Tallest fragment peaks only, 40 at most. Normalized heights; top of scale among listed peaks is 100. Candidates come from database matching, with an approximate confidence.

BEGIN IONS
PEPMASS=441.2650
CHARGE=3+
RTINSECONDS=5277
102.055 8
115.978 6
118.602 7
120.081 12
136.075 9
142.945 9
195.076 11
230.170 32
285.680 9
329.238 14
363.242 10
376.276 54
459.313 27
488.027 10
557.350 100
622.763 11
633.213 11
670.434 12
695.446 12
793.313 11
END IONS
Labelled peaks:
102.055 Imm-E
230.170 intact tag
329.238 b1
376.276 y1
459.313 y2-CH4SO
557.350 b3
670.434 b4
Top candidate: (+229.16)-VLDLEM(+15.99)K(+229.16) (good, 95%)
Modifications: a TMT 6/10/11-plex tag on the N-terminus, oxidation on M6 and a TMT 6/10/11-plex tag on K7; Formula: C53[13C]8H106N10[15N]2O17S; Calculated monoisotopic mass: 1320.7729 Da; Share of listed intensity explained: 66%; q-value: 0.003; Protein: Annexin (ANXA1, A0ABI7YAP7); Protein's organism: Felis catus; Neutral mass: 1320.773 Da

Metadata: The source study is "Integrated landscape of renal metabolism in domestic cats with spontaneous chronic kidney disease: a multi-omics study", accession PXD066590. Sample: Felis catus. Sample details: material: kidney medulla. Protease used: trypsin. Instrument: Orbitrap Fusion Lumos.